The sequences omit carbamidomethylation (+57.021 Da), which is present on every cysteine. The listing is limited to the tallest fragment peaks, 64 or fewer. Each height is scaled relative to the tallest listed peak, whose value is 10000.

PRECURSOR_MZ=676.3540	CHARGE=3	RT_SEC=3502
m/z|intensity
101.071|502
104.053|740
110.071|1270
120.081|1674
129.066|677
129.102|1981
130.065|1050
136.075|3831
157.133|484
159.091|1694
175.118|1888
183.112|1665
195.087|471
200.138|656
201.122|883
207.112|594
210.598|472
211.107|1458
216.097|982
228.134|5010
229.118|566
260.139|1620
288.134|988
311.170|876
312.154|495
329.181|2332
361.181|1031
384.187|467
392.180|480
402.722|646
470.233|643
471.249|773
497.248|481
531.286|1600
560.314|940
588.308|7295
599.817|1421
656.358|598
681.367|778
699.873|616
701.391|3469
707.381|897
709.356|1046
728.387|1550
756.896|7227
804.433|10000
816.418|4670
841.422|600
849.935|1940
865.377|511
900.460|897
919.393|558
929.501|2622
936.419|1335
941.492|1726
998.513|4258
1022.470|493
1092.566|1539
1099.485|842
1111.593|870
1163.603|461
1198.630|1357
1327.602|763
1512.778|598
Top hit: LNTWGGSLSIGHPFGATGVR
ID confidence: almost certain
Explained intensity: 61%; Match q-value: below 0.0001; Protein: Trifunctional enzyme subunit beta, mitochondrial (LOC116287320, A0A6P8HB05); Precursor neutral mass: 2026.040 Da; Order not shown by the fragments: L1-N2, G15-V19
Marked peaks: 101.071 [internal GA-CO]; 110.071 [imm H]; 120.081 [imm F]; 129.066 [internal GA]; 159.091 [imm W]; 175.118 [y1]; 183.112 [internal SL-H2O]; 195.087 [internal GH]; 200.138 [a2]; 201.122 [internal SL]; 211.107 [b2-NH3]; 216.097 [internal NT]; 228.134 [b2]; 260.139 [internal TW-CO]; 288.134 [internal TW]; 311.170 [b3-H2O]; 312.154 [b3-NH3]; 329.181 [b3]; 402.722 [y8++]; 471.249 [y9++]; 497.248 [b4-H2O]; 560.314 [y6]; 599.817 [y12++]; 656.358 [y13++]; 699.873 [y14++]; 707.381 [y7]; 728.387 [y15++]; 756.896 [y16++]; 804.433 [y8]; 841.422 [y17-NH3++]; 849.935 [y17++]; 900.460 [y18++]; 941.492 [y9]; 998.513 [y10]; 1111.593 [y11]; 1198.630 [y12]; 1512.778 [y16]

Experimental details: The sample originates from Actinia fragacea. The sample: material: nematocysts; extract: SDT buffer protein extract, trypsin digest. Protein cleavage by trypsin. The measurements were made on Q Exactive HF.